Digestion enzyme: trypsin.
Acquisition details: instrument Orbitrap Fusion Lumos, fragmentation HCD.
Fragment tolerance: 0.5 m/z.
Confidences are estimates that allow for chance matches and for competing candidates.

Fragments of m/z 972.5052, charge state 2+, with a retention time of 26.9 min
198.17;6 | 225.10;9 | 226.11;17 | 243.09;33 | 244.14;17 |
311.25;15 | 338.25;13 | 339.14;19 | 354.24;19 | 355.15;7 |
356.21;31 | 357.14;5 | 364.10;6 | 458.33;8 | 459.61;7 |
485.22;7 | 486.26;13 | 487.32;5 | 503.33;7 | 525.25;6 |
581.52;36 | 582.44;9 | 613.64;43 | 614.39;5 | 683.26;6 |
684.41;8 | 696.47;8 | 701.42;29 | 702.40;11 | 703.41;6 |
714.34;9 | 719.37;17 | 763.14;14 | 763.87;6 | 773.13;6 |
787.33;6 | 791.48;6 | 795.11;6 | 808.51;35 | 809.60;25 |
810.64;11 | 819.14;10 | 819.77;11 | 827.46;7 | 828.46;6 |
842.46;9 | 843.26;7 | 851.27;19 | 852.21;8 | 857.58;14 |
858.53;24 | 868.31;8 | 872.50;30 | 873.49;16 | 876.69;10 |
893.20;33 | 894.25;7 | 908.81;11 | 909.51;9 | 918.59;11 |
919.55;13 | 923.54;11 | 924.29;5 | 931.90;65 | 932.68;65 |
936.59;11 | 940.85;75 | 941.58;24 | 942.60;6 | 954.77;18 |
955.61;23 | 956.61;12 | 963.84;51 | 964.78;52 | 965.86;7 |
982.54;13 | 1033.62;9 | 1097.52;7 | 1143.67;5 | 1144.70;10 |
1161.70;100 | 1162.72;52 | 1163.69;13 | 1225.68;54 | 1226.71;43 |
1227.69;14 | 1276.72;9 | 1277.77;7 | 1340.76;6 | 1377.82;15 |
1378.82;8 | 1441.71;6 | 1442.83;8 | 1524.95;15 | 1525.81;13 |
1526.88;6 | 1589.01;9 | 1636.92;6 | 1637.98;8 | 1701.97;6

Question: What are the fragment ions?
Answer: y7 872.50, y10 +PQK 1225.68, y10(2+) 613.64, y11 +D 1340.76, y12 +T 1441.71, y13 +F 1589.01, y13(2+) 795.11, y14 +I 1701.97, y15(2+) +N 908.81, b2 +QN 243.09, b3 +I 356.21, b4 +F 503.33, b6 +TD 719.37, y8-H2O 982.54, b2-H2O 225.10, b3-H2O 338.25, b3-NH3 339.14, b4-H2O 485.22, b4-NH3 486.26, b6-H2O 701.42, b2-NH3 or y2-H2O 226.11, p-H2O(2+) 963.84, b3 isotope 357.14, b4-NH3 isotope 487.32, y7 isotope 873.49, y10 isotope 1226.71

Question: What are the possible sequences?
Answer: QNIFTDPQKPM[Oxidation]RVEPK
ID confidence: 99%

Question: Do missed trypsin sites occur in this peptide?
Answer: 1 found, after R12.

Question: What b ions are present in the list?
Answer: b2, b3, b4 and b6.

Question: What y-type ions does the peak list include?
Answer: y7, y10, y11, y12, y13, y14 and y15.

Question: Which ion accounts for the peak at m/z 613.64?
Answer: At m/z 613.64: y10(2+), corresponding to the last 10 residues (PQKPMRVEPK), charge 2+.